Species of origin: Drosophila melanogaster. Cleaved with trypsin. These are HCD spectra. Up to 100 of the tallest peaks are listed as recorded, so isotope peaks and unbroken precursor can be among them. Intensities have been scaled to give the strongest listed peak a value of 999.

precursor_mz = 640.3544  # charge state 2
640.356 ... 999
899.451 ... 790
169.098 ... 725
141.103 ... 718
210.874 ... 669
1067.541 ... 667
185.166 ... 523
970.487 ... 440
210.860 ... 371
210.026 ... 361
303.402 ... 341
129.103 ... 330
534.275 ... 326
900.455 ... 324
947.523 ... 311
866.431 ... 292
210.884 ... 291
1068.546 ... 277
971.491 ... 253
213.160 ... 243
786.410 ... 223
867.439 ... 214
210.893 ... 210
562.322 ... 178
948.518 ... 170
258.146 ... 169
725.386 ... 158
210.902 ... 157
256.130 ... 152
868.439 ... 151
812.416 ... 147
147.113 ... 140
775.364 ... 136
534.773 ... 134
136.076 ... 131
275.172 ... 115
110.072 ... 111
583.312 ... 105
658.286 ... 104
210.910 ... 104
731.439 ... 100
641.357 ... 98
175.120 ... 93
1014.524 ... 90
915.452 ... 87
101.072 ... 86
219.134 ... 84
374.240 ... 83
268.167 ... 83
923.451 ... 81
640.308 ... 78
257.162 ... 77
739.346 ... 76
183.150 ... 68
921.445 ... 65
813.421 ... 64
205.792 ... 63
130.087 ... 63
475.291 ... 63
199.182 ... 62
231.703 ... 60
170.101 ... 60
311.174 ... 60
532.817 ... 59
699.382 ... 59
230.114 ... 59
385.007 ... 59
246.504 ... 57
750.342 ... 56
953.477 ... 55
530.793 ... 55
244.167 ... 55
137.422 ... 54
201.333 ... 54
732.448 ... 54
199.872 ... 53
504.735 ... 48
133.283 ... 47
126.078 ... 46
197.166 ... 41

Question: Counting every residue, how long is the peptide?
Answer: It has 12 residues.

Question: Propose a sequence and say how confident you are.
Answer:
1. VLPASSYSTVQK (high, 99%)

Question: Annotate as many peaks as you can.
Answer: 899.451 y8; 1067.541 y10; 185.166 a2; 970.487 y9; 129.103 y1-H2O; 534.275 y10++; 900.455 y8 isotope; 1068.546 y10 isotope; 971.491 y9 isotope; 213.160 b2; 562.322 y5; 258.146 y2-NH3; 725.386 y6; 256.130 int. PAS; 812.416 y7; 147.113 y1; 534.773 y10++ isotope; 136.076 imm Y; 275.172 y2; 101.072 imm Q; 374.240 y3; 257.162 y2-H2O; 813.421 y7 isotope; 130.087 y1-NH3; 475.291 y4

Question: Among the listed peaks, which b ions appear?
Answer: b2.

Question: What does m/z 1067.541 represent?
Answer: The peak at m/z 1067.541 is the ion y10, which here means the last 10 residues (PASSYSTVQK), charge 1+.